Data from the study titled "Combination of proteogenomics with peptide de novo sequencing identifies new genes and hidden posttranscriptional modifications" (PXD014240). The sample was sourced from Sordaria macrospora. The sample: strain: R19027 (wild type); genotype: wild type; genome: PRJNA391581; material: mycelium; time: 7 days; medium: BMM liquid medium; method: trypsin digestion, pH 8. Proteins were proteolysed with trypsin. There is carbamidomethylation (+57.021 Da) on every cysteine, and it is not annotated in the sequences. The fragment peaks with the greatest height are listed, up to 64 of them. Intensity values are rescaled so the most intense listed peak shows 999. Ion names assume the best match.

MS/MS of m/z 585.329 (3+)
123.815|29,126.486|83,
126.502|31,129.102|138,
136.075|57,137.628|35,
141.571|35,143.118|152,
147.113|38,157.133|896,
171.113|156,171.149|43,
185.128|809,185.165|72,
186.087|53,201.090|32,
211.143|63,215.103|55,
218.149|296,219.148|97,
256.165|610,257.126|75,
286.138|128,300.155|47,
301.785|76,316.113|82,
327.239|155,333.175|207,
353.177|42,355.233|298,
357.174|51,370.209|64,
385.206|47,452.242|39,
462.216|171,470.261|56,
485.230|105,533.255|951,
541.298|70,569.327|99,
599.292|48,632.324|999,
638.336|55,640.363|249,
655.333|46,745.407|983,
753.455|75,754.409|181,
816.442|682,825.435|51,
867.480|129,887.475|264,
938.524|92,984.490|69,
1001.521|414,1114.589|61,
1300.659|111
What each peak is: 147.11 (y1); 218.15 (y2); 333.18 (y3); 462.22 (y4); 533.26 (y5); 632.32 (y6); 745.41 (y7); 816.44 (y8); 887.48 (y9); 1001.52 (y10); 1114.59 (y11); 1300.66 (y13); 185.13 (b2); 256.17 (b3); 355.23 (b4); 569.33 (b6); 640.36 (b7); 753.46 (b8); 867.48 (b9); 938.52 (b10); 129.10 (y1-18); 984.49 (y10-17); 157.13 (a2); 327.24 (a4); 143.12 (int. AV-28); 171.11 (int. AV); 186.09 (int. NA); 215.10 (int. VD); 286.14 (int. VDA); 300.16 (int. DAL); 316.11 (int. AED); 370.21 (int. ALNA); 385.21 (int. AVVD)
Leading candidate: ALAVVDALNAALVAEDAK (99%)
PTMs: none
Chemical formula: C77H132N20O26
Calculated mass: 1752.9622 Da
Explained intensity: 87%
Bond coverage: 16 of 17
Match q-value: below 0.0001
Taxon: Sordaria macrospora
Measured neutral mass: 1752.965 Da
Stretches of unproven order: A1-L2